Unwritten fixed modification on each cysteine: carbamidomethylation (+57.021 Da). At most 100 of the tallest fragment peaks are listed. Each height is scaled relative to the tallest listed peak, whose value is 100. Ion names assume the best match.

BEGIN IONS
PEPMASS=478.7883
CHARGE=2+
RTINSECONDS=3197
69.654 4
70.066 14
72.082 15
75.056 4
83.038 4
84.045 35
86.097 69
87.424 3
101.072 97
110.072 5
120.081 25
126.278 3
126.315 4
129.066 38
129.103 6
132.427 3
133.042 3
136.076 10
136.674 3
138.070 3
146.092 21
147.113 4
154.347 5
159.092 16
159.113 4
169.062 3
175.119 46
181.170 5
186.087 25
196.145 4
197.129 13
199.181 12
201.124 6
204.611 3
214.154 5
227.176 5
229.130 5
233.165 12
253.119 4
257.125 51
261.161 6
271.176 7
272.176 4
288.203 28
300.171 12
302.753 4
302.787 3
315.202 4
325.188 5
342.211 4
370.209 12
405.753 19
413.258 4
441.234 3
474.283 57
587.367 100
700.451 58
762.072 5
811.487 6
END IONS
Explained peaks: y4 = 587.367, a2 = 101.072, L/I immonium = 86.097, y5 = 700.451, y3 = 474.283, b3 = 257.125, y1 = 175.119, b2 = 129.066, Q-NH3 immonium = 84.045, y2 = 288.203, internal GQ = 186.087, W immonium = 159.092, internal LW = 300.171, b4 = 370.209, internal IL-CO = 199.181, y2-NH3 = 271.176, y6-NH3 = 811.487, a3 = 229.130, internal IL = 227.176, internal LW-CO = 272.176, internal ILW = 413.258, a4 = 342.211
Possible identities:
- AGQILWIR, confident, 99%
Backbone bonds with an ion: 6 of 7
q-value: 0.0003
Species: Drosophila melanogaster
Neutral mass: 955.562 Da
Order not fixed by the main ion series: A1-G2

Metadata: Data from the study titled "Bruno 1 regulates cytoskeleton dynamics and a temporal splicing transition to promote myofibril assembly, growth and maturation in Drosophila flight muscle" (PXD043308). The analysed material came from Drosophila melanogaster. Proteolytic enzyme: trypsin. The instrument in this experiment was Q Exactive HF; ions were fragmented by HCD.